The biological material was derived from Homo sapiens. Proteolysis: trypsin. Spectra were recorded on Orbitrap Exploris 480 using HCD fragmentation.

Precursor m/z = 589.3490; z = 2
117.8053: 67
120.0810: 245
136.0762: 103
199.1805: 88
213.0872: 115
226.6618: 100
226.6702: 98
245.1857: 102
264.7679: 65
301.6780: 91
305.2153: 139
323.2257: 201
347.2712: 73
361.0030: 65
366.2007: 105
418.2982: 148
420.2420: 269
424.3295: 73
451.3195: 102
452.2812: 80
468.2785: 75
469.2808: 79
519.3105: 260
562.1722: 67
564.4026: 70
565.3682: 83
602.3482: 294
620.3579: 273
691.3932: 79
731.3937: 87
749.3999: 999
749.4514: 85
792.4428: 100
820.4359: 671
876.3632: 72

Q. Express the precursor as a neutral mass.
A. Evaluating 2 × (m/z − 1.00728) gives 1176.683 Da.

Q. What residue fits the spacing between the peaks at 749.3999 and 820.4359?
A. Between the peaks lies a gap of 71.0360, matching alanine (A), for which the residue mass is 71.0371.

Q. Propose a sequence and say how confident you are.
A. [TMTpro]-DVTEALIL, 0.99

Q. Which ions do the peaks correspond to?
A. y2 at 245.19, tag ion at 305.22, b1 at 420.24, b2 at 519.31, b3-H2O at 602.35, b3 at 620.36, b4-H2O at 731.39, b4 at 749.40, a5 at 792.44, b5 at 820.44